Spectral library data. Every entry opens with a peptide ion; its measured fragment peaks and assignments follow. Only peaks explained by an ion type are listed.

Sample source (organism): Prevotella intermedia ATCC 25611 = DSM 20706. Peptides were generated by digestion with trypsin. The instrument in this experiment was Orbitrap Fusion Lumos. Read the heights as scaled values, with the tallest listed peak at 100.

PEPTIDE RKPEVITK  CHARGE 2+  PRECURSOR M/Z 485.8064
84.08	32.4 <immonium K-NH3>
86.10	37.5 <immonium L/I>
101.11	7.6 <immonium K>
102.05	6.4 <immonium E>
129.10	72.4 <y1-H2O>
130.09	34.4 <y1-NH3>
147.11	62.4 <y1>
230.15	23.9 <y2-H2O>
248.16	100.0 <y2>
305.69	23.2 <b5++>
361.24	10.0 <y3>
362.23	8.5 <b6++>
403.75	9.4 <b7-H2O++>
460.31	10.8 <y4>
476.80	20.2 <precursor-H2O++>
511.30	32.7 <b4>
582.37	18.2 <a5>
610.37	50.8 <b5>
695.46	64.3 <a6>
706.42	7.5 <b6-NH3>
723.45	73.0 <b6>
796.50	16.4 <a7>
806.49	16.2 <b7-H2O>
824.50	28.2 <b7>
P(correct): 98%

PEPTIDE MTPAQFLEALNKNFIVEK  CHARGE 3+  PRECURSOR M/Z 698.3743
120.08	52.6 <immonium F>
129.10	49.5 <y1-H2O>
141.10	49.3 <int PA-CO>
147.11	43.3 <y1>
169.10	44.6 <int PA>
205.10	100.0 <a2>
233.10	50.2 <b2>
258.15	46.9 <y2-H2O>
276.16	38.2 <y2>
297.16	85.0 <int PAQ>
375.23	50.7 <y3>
444.22	39.0 <int PAQF>
488.31	16.7 <y4>
557.31	23.0 <int PAQFL>
588.34	19.9 <y10++>
621.02	47.5 <y16+++>
621.35	69.5 <y16+++ 13C>
635.38	17.0 <y5>
686.35	31.5 <int PAQFLE>
709.40	17.7 <y12++>
709.91	21.2 <y12++ 13C>
749.42	31.6 <y6>
782.94	40.3 <y13++>
783.45	42.1 <y13++ 13C>
838.46	31.0 <y14-NH3++>
846.97	37.3 <y14++>
877.52	20.3 <y7>
882.49	40.5 <y15++>
882.99	59.7 <y15++ 13C>
931.02	80.6 <y16++>
991.56	49.5 <y8>
1104.65	31.0 <y9>
1175.68	33.4 <y10>
1304.73	39.5 <y11>
1417.81	18.7 <y12>
1418.81	26.3 <y12 13C>
P(correct): 99%